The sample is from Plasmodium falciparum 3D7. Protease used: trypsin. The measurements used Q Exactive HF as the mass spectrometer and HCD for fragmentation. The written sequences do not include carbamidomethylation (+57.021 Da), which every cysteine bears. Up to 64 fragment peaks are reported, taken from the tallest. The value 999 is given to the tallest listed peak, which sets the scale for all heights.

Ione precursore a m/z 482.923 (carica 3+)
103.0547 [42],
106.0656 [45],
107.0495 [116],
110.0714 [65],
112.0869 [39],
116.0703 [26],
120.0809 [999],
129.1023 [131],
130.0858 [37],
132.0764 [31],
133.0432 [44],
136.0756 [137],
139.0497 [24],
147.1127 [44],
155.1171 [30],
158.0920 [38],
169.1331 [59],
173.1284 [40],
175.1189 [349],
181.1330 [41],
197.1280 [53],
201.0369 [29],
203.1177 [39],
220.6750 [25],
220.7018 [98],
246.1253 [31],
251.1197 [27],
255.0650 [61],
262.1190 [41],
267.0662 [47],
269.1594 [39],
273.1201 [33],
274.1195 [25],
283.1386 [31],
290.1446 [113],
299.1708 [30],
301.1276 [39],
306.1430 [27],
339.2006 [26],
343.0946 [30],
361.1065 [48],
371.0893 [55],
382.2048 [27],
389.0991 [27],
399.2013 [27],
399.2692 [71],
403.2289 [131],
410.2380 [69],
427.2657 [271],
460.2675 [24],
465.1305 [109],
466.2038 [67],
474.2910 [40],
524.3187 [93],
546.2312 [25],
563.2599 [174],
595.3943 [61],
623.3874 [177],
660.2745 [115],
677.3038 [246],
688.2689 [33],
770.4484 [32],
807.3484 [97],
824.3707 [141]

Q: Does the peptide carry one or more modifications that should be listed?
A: No, none to report.

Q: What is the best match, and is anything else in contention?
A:
1) KINAPVFNCLDR - secure

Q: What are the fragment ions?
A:
120.08	imm F
175.12	y1
427.27	b4
677.30	y5
623.39	b6
563.26	y4
824.37	y6
403.23	y3
660.27	y5-NH3
290.14	y2
807.35	y6-NH3
524.32	b5
399.27	a4
410.24	b4-NH3
595.39	a6
169.13	internal PV-CO
197.13	internal PV
133.04	imm C(cam)
262.12	internal FN
112.09	imm R-NH3
158.09	y1-NH3
273.12	y2-NH3
770.45	b7
283.14	internal NAP
246.13	internal CL-CO
299.17	internal INA
382.20	internal NAPV
339.20	b3-NH3
274.12	internal CL
546.23	y4-NH3